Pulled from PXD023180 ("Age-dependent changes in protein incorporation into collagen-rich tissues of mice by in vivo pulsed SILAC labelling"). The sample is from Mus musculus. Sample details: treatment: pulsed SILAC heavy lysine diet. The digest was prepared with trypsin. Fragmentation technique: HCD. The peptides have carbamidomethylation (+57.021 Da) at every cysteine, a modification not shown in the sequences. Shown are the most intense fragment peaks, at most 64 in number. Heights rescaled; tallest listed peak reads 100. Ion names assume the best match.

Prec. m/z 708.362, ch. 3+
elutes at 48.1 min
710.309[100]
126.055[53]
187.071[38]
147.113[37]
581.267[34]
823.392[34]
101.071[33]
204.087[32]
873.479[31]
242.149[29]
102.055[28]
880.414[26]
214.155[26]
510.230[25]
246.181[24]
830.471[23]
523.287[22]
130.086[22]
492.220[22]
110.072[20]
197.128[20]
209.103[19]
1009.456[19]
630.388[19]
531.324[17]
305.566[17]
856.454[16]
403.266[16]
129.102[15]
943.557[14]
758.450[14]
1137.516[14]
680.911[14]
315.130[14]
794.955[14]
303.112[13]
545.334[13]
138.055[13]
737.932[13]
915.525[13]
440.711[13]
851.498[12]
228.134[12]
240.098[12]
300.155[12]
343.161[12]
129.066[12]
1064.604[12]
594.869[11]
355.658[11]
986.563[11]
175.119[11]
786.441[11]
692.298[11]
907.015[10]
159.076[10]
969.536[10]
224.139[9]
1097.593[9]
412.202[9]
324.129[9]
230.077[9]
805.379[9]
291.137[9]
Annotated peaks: Imm-Q at 101.071, Imm-E at 102.055, Imm-H at 110.072, y1-H2O+ at 129.102, y1-NH3+ at 130.086, y1+ at 147.113, internal-AD-CO at 159.076, internal-AD at 187.071, b2+ at 209.103, internal-QI-CO at 214.155, internal-NL at 228.134, internal-DN at 230.077, internal-QI at 242.149, y2+ at 246.181, b6++ at 291.137, internal-VAE at 300.155, internal-GEQ at 315.130, b3+ at 324.129, internal-IDN at 343.161, b7++ at 355.658, y3+ at 403.266, b8++ at 412.202, b9++ at 440.711, b5-H2O+ at 492.220, b5+ at 510.230, y4+ at 531.324, b6+ at 581.267, b7-H2O+ at 692.298, b7+ at 710.309, y6+ at 758.450, b8-H2O+ at 805.379, b8+ at 823.392, y7-NH3+ at 856.454, y7+ at 873.479, b9+ at 880.414, y8-NH3+ at 969.536, y8+ at 986.563, b10+ at 1009.456, y9-NH3+ at 1097.593, b11+ at 1137.516
Peptide: HADSVAELGEQIDNLQR(cit)VK, fairly high, 90%
Modified residues: citrullination on R17 | Molecular formula: C89H147N27O33 | Matched intensity: 68% | Cleavages seen: 15 of 18 | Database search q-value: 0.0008 | Neutral mass: 2122.064 Da